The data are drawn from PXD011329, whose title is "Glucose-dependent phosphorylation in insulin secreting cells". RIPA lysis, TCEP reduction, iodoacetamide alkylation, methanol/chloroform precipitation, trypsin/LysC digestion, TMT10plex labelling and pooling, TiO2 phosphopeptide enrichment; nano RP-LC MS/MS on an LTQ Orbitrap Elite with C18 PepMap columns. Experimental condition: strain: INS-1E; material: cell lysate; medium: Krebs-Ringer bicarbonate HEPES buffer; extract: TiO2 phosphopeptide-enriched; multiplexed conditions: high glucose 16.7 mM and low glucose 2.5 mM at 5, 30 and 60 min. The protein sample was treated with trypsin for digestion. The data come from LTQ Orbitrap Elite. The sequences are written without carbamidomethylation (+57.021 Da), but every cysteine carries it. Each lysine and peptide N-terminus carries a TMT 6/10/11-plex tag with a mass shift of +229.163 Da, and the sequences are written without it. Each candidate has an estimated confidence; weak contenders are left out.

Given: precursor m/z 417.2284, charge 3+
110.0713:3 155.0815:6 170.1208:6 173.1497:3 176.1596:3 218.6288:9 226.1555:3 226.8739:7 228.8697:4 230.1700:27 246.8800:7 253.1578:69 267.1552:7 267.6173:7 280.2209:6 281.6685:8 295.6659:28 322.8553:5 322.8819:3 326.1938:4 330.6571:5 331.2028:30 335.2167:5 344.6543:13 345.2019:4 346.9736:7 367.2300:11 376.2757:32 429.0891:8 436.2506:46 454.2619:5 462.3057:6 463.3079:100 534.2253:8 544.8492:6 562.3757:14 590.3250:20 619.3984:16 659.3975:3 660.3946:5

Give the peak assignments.
* 376.2757 = y1
* 463.3079 = y2
* 562.3757 = y3
* 619.3984 = y4
* 367.2300 = b1
* 534.2253 = b2
* 267.6173 = b2++
* 344.6543 = b4++
* 436.2506 = b2-H3PO4
* 218.6288 = b2-H3PO4++
* 267.1552 = b3-H3PO4++
* 590.3250 = b4-H3PO4
* 295.6659 = b4-H3PO4++
* 345.2019 = b5-H3PO4++
* 155.0815 = internal PG
* 110.0713 = immonium H
* 230.1700 = tag ion

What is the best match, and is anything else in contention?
{"HS(ph)PGVSK": "confident"}

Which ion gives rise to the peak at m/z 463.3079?
m/z 463.3079 is due to y2, that is, the last 2 residues (SK), charge 1+.

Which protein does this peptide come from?
Microtubule-associated protein 1A (Map1a, P34926), residues 1028 to 1034; the same sequence is also encoded elsewhere (other genes: 2).

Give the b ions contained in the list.
b1, b2 and b4.